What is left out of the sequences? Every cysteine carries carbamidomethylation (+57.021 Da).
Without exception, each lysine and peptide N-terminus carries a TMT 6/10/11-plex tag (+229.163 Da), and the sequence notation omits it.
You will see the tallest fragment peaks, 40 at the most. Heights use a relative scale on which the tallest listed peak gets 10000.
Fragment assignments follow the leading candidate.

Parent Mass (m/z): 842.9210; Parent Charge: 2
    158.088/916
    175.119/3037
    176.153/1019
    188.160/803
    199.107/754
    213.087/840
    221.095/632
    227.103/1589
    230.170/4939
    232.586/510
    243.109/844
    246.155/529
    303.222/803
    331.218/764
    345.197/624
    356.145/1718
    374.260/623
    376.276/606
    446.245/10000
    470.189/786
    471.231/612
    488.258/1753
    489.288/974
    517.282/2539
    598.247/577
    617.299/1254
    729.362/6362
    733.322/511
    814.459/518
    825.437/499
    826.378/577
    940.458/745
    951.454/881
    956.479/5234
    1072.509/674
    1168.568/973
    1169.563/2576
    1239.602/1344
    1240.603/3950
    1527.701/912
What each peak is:
ion	m/z
y1	175.119
y2	246.155
y4	488.258
y5	617.299
y8	956.479
y10	1168.568
y11	1239.602
b1	331.218
b2	446.245
b3	517.282
b5	729.362
y4-NH3	471.231
a1	303.222
a3	489.288
int PE-CO	199.107
int PD	213.087
int PE	227.103
int NQ	243.109
int PEE	356.145
int PEEN	470.189
int PEENQ	598.247
whole tag	230.170
Possible sequences: {"TDAPDLPEENQAR": "99%"}
Theoretical neutral mass: 1683.8267 Da
Error: +0.5 ppm
Bond coverage: 8 of 12
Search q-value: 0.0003
From protein: Complement C5 (C5, P01031)
Protein positions: 437-449
Taxon: Homo sapiens
Observed mass: 1683.827 Da
Stretches of unproven order: P4-D5, L6-E8, N10-Q11

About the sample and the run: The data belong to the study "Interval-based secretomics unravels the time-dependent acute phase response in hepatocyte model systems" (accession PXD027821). Organism: Homo sapiens. Enzymatic digestion was performed using trypsin. Source instrument: Q Exactive.